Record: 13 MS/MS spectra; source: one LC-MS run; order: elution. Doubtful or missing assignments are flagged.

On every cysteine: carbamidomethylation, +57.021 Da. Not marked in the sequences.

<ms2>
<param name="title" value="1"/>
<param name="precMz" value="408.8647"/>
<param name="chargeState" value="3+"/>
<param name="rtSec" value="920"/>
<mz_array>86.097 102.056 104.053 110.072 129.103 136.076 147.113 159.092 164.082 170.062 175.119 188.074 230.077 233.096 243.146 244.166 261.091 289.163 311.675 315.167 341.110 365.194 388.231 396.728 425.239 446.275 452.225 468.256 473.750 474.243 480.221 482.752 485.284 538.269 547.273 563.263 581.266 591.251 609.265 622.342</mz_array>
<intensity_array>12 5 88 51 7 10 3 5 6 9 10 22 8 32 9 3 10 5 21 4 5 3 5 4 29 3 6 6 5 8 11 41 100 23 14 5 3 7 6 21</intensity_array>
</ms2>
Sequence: unidentified

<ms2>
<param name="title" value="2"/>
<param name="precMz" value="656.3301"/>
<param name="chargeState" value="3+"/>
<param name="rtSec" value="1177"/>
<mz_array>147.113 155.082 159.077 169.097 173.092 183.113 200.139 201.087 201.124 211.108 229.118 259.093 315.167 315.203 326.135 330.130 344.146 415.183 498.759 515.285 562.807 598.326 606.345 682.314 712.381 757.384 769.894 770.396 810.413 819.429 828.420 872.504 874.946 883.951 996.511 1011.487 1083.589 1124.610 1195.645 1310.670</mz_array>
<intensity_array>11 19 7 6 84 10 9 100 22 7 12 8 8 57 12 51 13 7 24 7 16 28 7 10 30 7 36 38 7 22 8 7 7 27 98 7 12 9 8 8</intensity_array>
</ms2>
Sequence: AEEVDLN[Deamidated]AKPAANQAEPAK (prob. 98%)
Molecular formula: C83H135N23O32
Error: +2.1 ppm
Matched intensity: 91%
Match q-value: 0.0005
Protein's organism: Photorhabdus laumondii
Fragment matches: 147.113 -> y1 | 315.203 -> y3 | 515.285 -> y5 | 757.384 -> y7 | 828.420 -> y8 | 996.511 -> y10 | 498.759 -> y10(2+) | 1124.610 -> y11 | 562.807 -> y11(2+) | 1195.645 -> y12 | 598.326 -> y12(2+) | 1310.670 -> y13 | 712.381 -> y14(2+) | 769.894 -> y15(2+) | 819.429 -> y16(2+) | 883.951 -> y17(2+) | 201.087 -> b2 | 330.130 -> b3 | 200.139 -> y2-H2O | 201.124 -> y2-NH3 | 810.413 -> y8-H2O | 874.946 -> y17-H2O(2+) | 173.092 -> a2 | 169.097 -> int(PA) | 211.108 -> int(EV-H2O) | 229.118 -> int(EV) | 259.093 -> int(EE) | 315.167 -> int(N[Deamidated]AK) | 326.135 -> int(EVD-H2O) | 344.146 -> int(EVD) | 415.183 -> int(DLN[Deamidated]A) | 770.396 -> y15(2+)+i

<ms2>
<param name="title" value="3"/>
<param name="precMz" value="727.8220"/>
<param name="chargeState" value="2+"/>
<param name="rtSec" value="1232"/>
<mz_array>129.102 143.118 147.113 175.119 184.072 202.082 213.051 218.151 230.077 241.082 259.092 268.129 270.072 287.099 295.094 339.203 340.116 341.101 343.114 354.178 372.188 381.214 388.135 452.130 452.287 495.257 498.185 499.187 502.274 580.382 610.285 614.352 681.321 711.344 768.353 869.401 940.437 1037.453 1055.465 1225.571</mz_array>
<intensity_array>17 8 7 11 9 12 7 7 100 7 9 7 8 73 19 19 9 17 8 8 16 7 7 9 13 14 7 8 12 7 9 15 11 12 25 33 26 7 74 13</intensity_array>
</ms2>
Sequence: NDGIDATSADNYAK (prob. 99%)
Molecular formula: C59H91N17O26
Error: -1.8 ppm
Matched intensity: 67%
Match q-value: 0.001
Protein's organism: Photorhabdus laumondii
Fragment matches: 147.113 -> y1 | 218.151 -> y2 | 381.214 -> y3 | 495.257 -> y4 | 610.285 -> y5 | 681.321 -> y6 | 768.353 -> y7 | 869.401 -> y8 | 940.437 -> y9 | 1055.465 -> y10 | 1225.571 -> y12 | 230.077 -> b2 | 287.099 -> b3 | 129.102 -> y1-H2O | 1037.453 -> y10-H2O | 213.051 -> b2-NH3 | 270.072 -> b3-NH3 | 498.185 -> b5-NH3 | 202.082 -> a2

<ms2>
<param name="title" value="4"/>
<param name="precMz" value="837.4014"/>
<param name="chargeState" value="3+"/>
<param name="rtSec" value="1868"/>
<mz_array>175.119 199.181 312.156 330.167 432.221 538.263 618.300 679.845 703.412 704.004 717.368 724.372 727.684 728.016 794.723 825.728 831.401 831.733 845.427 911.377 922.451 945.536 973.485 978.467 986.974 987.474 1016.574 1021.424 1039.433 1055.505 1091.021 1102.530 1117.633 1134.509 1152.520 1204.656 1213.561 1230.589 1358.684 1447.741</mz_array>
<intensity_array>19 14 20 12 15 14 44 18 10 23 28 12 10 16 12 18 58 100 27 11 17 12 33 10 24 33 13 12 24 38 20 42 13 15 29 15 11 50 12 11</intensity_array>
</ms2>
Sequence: ESLAHEN[Deamidated]EQLKQEQQVWQER (prob. 95%)
Molecular formula: C106H164N32O39
Error: -0.4 ppm
Matched intensity: 83%
Protein's organism: Photorhabdus laumondii
Fragment matches: 175.119 -> y1 | 432.221 -> y3 | 618.300 -> y4 | 717.368 -> y5 | 845.427 -> y6 | 973.485 -> y7 | 1102.530 -> y8 | 1230.589 -> y9 | 1358.684 -> y10 | 679.845 -> y10(2+) | 922.451 -> y14(2+) | 986.974 -> y15(2+) | 1055.505 -> y16(2+) | 1091.021 -> y17(2+) | 727.684 -> y17(3+) | 330.167 -> b3 | 538.263 -> b5 | 911.377 -> b8 | 1039.433 -> b9 | 1152.520 -> b10 | 1213.561 -> y9-NH3 | 978.467 -> y15-NH3(2+) | 312.156 -> b3-H2O | 1021.424 -> b9-H2O | 1134.509 -> b10-H2O | 831.401 -> prec-H2O(3+) | 831.733 -> prec-NH3(3+) | 728.016 -> y17(3+)+i | 987.474 -> y15(2+)+i

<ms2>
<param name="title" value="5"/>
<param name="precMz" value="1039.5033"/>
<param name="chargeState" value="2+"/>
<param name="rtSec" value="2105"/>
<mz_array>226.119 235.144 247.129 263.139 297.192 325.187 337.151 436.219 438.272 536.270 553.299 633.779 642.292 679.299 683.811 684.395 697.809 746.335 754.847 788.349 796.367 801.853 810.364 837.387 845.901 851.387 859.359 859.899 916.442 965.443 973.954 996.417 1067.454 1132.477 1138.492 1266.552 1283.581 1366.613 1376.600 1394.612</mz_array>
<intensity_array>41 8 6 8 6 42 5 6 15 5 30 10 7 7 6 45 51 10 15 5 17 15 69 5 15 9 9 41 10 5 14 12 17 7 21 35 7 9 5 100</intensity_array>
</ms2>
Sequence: VYAGSEHN[Deamidated]HAAQQPQVLDI (prob. 90%)
Molecular formula: C90H136N26O31
Error: +2.7 ppm
Matched intensity: 85%
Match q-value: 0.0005
Protein's organism: Photorhabdus laumondii
Fragment matches: 247.129 -> y2 | 684.395 -> y6 | 263.139 -> b2 | 859.359 -> b8 | 996.417 -> b9 | 1067.454 -> b10 | 1138.492 -> b11 | 1266.552 -> b12 | 633.779 -> b12(2+) | 1394.612 -> b13 | 697.809 -> b13(2+) | 746.335 -> b14(2+) | 810.364 -> b15(2+) | 859.899 -> b16(2+) | 916.442 -> b17(2+) | 973.954 -> b18(2+) | 1376.600 -> b13-H2O | 801.853 -> b15-NH3(2+) | 851.387 -> b16-NH3(2+) | 965.443 -> b18-NH3(2+) | 235.144 -> a2 | 1366.613 -> a13 | 226.119 -> int(QP) | 325.187 -> int(PQV) | 438.272 -> int(PQVL) | 553.299 -> int(PQVLD)

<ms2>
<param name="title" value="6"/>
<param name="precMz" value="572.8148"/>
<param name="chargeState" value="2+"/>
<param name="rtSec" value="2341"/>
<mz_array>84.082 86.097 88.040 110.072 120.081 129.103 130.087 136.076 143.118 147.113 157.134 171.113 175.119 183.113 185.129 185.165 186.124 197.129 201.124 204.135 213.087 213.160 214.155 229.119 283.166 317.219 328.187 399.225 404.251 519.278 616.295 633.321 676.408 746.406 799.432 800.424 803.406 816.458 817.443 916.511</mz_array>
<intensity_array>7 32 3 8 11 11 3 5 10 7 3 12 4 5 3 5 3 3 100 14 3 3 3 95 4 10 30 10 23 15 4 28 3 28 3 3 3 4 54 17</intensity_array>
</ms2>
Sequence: DLVALNN[Deamidated]SLGK (prob. 95%)
Molecular formula: C49H85N13O18
Error: +1.3 ppm
Matched intensity: 91%
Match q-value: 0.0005
Protein's organism: Photorhabdus laumondii
Fragment matches: 147.113 -> y1 | 204.135 -> y2 | 317.219 -> y3 | 404.251 -> y4 | 519.278 -> y5 | 633.321 -> y6 | 746.406 -> y7 | 817.443 -> y8 | 916.511 -> y9 | 229.119 -> b2 | 328.187 -> b3 | 399.225 -> b4 | 129.103 -> y1-H2O | 130.087 -> y1-NH3 | 186.124 -> y2-H2O | 616.295 -> y6-NH3 | 799.432 -> y8-H2O | 800.424 -> y8-NH3 | 88.040 -> a1 | 201.124 -> a2 | 143.118 -> int(VA-CO) | 157.134 -> int(AL-CO) | 171.113 -> int(VA) | 185.129 -> int(AL) | 185.165 -> int(LV-CO) | 213.160 -> int(LV) | 84.082 -> imm. K-NH3 | 86.097 -> imm. L/I

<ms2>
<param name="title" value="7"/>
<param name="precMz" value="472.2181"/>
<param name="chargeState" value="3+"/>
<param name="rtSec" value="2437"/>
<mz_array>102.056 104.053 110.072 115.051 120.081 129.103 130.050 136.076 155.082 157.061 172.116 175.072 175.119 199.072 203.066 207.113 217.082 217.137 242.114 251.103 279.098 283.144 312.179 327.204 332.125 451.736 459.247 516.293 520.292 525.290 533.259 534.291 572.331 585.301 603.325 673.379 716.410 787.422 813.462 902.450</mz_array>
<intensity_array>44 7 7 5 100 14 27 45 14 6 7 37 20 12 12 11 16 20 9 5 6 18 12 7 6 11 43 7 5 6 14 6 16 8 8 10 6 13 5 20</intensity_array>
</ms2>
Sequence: N[Deamidated]SFYDNTIFHR (prob. 40%)
Fragment matches: 175.119 -> y1 | 312.179 -> y2 | 459.247 -> y3 | 572.331 -> y4 | 673.379 -> y5 | 787.422 -> y6 | 902.450 -> y7 | 533.259 -> y8(2+) | 203.066 -> b2 | 332.125 -> b3-H2O | 175.072 -> a2 | 251.103 -> int(YD-CO) | 279.098 -> int(YD) | 110.072 -> imm. H | 120.081 -> imm. F | 136.076 -> imm. Y

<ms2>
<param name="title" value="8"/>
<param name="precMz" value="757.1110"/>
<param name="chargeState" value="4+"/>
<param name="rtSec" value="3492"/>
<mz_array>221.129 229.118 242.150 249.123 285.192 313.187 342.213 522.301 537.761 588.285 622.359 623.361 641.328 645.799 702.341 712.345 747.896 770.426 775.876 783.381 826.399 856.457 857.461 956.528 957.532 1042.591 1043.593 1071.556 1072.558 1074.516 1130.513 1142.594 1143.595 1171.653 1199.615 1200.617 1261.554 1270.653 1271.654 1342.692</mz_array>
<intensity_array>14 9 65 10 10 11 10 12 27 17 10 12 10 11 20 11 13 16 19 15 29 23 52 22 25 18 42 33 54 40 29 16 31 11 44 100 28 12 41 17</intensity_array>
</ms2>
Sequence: IGAYHVETDSGMITFLDTPGHAAFTSMR (prob. 90%)
Molecular formula: C133H201N35O42S2
Error: +1.3 ppm
Matched intensity: 31%
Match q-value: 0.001
Protein's organism: Photorhabdus laumondii
Fragment matches: 712.345 -> y6 | 783.381 -> y7 | 1074.516 -> y10 | 537.761 -> y10(2+) | 588.285 -> y11(2+) | 645.799 -> y12(2+) | 702.341 -> y13(2+) | 775.876 -> y14(2+) | 826.399 -> y15(2+) | 242.150 -> b3 | 1130.513 -> b11 | 1261.554 -> b12

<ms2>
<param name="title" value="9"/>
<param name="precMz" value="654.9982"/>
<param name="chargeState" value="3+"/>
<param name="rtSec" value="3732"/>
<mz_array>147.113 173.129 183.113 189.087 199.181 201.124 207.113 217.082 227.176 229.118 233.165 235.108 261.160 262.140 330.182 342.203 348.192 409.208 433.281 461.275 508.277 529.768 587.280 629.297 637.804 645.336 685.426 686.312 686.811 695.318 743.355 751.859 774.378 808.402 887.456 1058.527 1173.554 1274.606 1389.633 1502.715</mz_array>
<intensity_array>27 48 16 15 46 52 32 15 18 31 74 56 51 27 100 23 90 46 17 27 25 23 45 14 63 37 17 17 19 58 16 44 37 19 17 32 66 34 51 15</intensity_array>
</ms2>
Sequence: ISFLIDTN[Deamidated]GNIEHVFDK (prob. 99%)
Molecular formula: C89H135N21O29
Error: -0.3 ppm
Matched intensity: 98%
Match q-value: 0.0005
Protein's organism: Photorhabdus laumondii
Fragment matches: 147.113 -> y1 | 262.140 -> y2 | 409.208 -> y3 | 508.277 -> y4 | 645.336 -> y5 | 774.378 -> y6 | 887.456 -> y7 | 1058.527 -> y9 | 529.768 -> y9(2+) | 1173.554 -> y10 | 587.280 -> y10(2+) | 1274.606 -> y11 | 637.804 -> y11(2+) | 1389.633 -> y12 | 695.318 -> y12(2+) | 1502.715 -> y13 | 751.859 -> y13(2+) | 808.402 -> y14(2+) | 201.124 -> b2 | 348.192 -> b3 | 461.275 -> b4 | 629.297 -> y11-NH3(2+) | 686.312 -> y12-H2O(2+) | 686.811 -> y12-NH3(2+) | 183.113 -> b2-H2O | 330.182 -> b3-H2O | 173.129 -> a2 | 433.281 -> a4 | 189.087 -> int(DT-CO) | 199.181 -> int(LI-CO) | 207.113 -> int(SF-CO) | 217.082 -> int(DT) | 227.176 -> int(LI) | 229.118 -> int(ID) | 233.165 -> int(FL-CO) | 235.108 -> int(SF) | 261.160 -> int(FL) | 342.203 -> int(LID)

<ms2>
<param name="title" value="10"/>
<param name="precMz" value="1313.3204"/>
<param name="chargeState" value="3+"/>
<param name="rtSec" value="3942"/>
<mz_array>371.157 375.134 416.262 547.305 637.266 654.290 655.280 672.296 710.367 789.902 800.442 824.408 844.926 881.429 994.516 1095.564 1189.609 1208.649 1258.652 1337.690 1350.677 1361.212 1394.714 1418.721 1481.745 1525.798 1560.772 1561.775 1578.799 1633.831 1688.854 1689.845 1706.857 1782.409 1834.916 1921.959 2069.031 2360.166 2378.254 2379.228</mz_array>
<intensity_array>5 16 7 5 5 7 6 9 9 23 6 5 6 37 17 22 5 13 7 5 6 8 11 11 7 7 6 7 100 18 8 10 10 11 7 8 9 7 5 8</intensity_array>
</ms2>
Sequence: MNEPTVSETLN[Deamidated]SQKPIVFSGAQPSGELTIGNYMGALR (prob. 95%)
Molecular formula: C170H273N45O58S2
Error: +4.0 ppm
Matched intensity: 89%
Protein's organism: Photorhabdus laumondii
Fragment matches: 416.262 -> y4 | 547.305 -> y5 | 710.367 -> y6 | 824.408 -> y7 | 881.429 -> y8 | 994.516 -> y9 | 1095.564 -> y10 | 1208.649 -> y11 | 1337.690 -> y12 | 1394.714 -> y13 | 1481.745 -> y14 | 1578.799 -> y15 | 789.902 -> y15(2+) | 1706.857 -> y16 | 1834.916 -> y18 | 1921.959 -> y19 | 2069.031 -> y20 | 1189.609 -> y23(2+) | 1361.212 -> y26(2+) | 1418.721 -> y27(2+) | 1525.798 -> y29(2+) | 1633.831 -> y31(2+) | 1782.409 -> y34(2+) | 375.134 -> b3 | 2360.166 -> b22 | 1561.775 -> y15-NH3 | 1688.854 -> y16-H2O | 1689.845 -> y16-NH3 | 844.926 -> y16-H2O(2+) | 654.290 -> b6-H2O | 655.280 -> b6-NH3 | 371.157 -> int(PSGE)

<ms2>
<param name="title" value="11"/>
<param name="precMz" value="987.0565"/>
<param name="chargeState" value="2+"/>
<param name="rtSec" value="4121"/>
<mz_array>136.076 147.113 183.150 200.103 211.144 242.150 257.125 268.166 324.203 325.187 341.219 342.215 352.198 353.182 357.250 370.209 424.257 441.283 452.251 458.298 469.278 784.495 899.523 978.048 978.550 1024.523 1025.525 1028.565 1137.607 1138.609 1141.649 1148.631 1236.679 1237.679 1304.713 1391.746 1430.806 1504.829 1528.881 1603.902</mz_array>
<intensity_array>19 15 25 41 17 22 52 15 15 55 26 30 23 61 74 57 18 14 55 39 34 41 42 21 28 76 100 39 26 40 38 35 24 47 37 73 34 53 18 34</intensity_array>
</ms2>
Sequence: QAGIVLSYLEN[Deamidated]NVLTPIK (prob. 90%); or QAGIVLSYLENN[Deamidated]VLTPIK (prob. 10%)
The fragments leave the site open.
Molecular formula: C90H149N21O28
Error: +5.2 ppm
Matched intensity: 67%
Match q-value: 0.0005
Protein's organism: Photorhabdus laumondii
Fragment matches (top candidate): 147.113 -> y1 | 357.250 -> y3 | 458.298 -> y4 | 784.495 -> y7 | 899.523 -> y8 | 1028.565 -> y9 | 1141.649 -> y10 | 1304.713 -> y11 | 1391.746 -> y12 | 1504.829 -> y13 | 1603.902 -> y14 | 200.103 -> b2 | 257.125 -> b3 | 370.209 -> b4 | 469.278 -> b5 | 352.198 -> b4-H2O | 353.182 -> b4-NH3 | 452.251 -> b5-NH3 | 342.215 -> a4 | 441.283 -> a5 | 978.048 -> prec-H2O(2+) | 183.150 -> int(PI-CO) | 211.144 -> int(PI) | 242.150 -> int(AGI) | 341.219 -> int(AGIV) | 136.076 -> imm. Y | 978.550 -> prec-H2O(2+)+i

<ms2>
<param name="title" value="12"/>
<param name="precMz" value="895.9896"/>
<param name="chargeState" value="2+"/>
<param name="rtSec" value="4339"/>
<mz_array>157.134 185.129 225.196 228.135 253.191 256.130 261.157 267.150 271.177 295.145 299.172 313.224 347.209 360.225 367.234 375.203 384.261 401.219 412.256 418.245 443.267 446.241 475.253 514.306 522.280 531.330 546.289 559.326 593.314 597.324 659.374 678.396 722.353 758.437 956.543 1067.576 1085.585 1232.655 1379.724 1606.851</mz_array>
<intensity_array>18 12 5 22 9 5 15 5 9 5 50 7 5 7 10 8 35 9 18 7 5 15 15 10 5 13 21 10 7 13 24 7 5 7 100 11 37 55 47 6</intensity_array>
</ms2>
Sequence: ALGGLFFEPTVLADVNK (prob. 99%)
Molecular formula: C84H131N19O24
Error: +1.8 ppm
Matched intensity: 83%
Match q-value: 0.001
Protein's organism: Photorhabdus laumondii
Fragment matches: 261.157 -> y2 | 360.225 -> y3 | 475.253 -> y4 | 546.289 -> y5 | 659.374 -> y6 | 758.437 -> y7 | 956.543 -> y9 | 1085.585 -> y10 | 1232.655 -> y11 | 1379.724 -> y12 | 1606.851 -> y15 | 185.129 -> b2 | 299.172 -> b4 | 412.256 -> b5 | 559.326 -> b6 | 1067.576 -> y10-H2O | 157.134 -> a2 | 271.177 -> a4 | 384.261 -> a5 | 531.330 -> a6 | 228.135 -> int(LGG) | 267.150 -> int(FF-CO) | 295.145 -> int(FF) | 375.203 -> int(GGLF) | 597.324 -> int(PTVLAD)

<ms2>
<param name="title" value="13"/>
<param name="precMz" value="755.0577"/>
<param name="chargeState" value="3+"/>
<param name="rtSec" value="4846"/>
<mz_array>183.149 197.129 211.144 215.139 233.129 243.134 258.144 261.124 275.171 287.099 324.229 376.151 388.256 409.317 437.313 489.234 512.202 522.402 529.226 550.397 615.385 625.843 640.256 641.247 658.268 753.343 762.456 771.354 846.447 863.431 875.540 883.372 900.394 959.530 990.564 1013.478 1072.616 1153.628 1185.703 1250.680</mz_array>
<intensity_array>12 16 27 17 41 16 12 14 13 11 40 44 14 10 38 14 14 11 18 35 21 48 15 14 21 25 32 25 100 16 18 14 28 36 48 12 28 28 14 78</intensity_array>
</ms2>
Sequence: ELEN[Deamidated]GNLEIPYDLFNLLQK (prob. 90%); or ELENGN[Deamidated]LEIPYDLFNLLQK (prob. 10%)
The fragments leave the site open.
Molecular formula: C103H159N23O34
Error: +4.1 ppm
Matched intensity: 64%
Protein's organism: Photorhabdus laumondii
Fragment matches (top candidate): 275.171 -> y2 | 388.256 -> y3 | 615.385 -> y5 | 762.456 -> y6 | 875.540 -> y7 | 990.564 -> y8 | 1153.628 -> y9 | 1250.680 -> y10 | 625.843 -> y10(2+) | 243.134 -> b2 | 658.268 -> b6 | 771.354 -> b7 | 900.394 -> b8 | 1013.478 -> b9 | 258.144 -> y2-NH3 | 640.256 -> b6-H2O | 641.247 -> b6-NH3 | 753.343 -> b7-H2O | 883.372 -> b8-NH3 | 215.139 -> a2 | 183.149 -> int(IP-CO) | 211.144 -> int(IP) | 233.129 -> int(PY-CO) | 261.124 -> int(PY) | 287.099 -> int(N[Deamidated]GN) | 376.151 -> int(PYD) | 489.234 -> int(IPYD)

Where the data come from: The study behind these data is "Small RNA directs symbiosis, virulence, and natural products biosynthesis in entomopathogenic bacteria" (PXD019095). The biological material was derived from Photorhabdus laumondii. Proteolysis: trypsin. Which instrument? Q Exactive.